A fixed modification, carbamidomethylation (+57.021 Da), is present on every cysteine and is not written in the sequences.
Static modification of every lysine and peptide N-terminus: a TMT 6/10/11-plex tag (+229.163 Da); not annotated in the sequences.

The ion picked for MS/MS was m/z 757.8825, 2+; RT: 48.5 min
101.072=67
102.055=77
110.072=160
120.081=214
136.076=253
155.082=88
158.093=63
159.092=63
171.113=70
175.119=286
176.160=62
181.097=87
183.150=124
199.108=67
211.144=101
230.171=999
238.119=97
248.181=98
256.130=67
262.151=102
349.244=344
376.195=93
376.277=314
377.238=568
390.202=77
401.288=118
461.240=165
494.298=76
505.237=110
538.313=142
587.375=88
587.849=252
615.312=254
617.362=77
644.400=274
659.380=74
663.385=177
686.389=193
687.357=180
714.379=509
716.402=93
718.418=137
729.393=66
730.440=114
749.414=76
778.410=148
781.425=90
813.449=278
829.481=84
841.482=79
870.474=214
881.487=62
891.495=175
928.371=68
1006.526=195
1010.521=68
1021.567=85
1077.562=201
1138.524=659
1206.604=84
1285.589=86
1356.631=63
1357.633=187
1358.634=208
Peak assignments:
102.055: imm E
120.081: imm F
136.076: imm Y
158.093: y1-NH3
175.119: y1
230.171: whole tag
262.151: y2
349.244: a1
376.195: y3
377.238: b1
505.237: y4
587.375: b3
718.418: b4
881.487: b5
1010.521: b6
1138.524: y9
Assignment: FPLMYEENSR
Reliability: confident, 99%
Monoisotopic mass: 1513.7438 Da | Precursor mass error: +4.4 ppm | Matched intensity: 38%

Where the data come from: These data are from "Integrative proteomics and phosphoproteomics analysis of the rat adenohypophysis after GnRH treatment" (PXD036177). Origin (species): Rattus norvegicus. Sample details: material: adenohypophysis; multiplexed conditions: negative control and GnRH (gonadorelin) treated. Protein cleavage by trypsin. The spectra come from Q Exactive HF, and fragmentation was by HCD.